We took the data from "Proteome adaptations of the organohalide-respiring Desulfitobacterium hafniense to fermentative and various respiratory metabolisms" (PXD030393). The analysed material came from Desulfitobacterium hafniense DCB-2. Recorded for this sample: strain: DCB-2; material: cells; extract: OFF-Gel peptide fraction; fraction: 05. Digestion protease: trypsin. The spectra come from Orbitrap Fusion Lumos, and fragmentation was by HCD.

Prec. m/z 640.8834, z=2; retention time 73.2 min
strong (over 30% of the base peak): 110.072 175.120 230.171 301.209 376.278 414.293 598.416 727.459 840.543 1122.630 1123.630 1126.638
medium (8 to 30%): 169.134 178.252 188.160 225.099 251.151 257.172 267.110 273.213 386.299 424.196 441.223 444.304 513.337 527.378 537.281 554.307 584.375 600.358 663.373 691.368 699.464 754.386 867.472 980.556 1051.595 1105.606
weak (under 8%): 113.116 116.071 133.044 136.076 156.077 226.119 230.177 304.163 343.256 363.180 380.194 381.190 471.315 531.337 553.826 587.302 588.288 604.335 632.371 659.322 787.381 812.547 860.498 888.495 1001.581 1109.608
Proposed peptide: [TMT6plex]-AIIAELHER (secure)
Molecular formula: C54[13C]4H98N15[15N]O16
Theoretical neutral mass: 1279.7451 Da
Mass error: +5.6 ppm
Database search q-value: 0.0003
Source protein: Endonuclease MutS2 (mutS2, B8G0M9)
Location: 430-438
Precursor neutral mass: 1279.752 Da
Stretches of unproven order: none
Fragment matches: y1 (175.120), y2 (304.163), y3 (441.223), y4 (554.307), y6 (754.386), y7 (867.472), y8 (980.556), b1 (301.209), b2 (414.293), b3 (527.378), b4 (598.416), b5 (727.459), b6 (840.543), b8++ (553.826), y3-NH3 (424.196), y4-NH3 (537.281), a1 (273.213), a2 (386.299), a5 (699.464), a6 (812.547), precursor-NH3++ (632.371), internal LH (251.151), internal HE (267.110), internal ELH (380.194), immonium H (110.072), whole tag (230.171)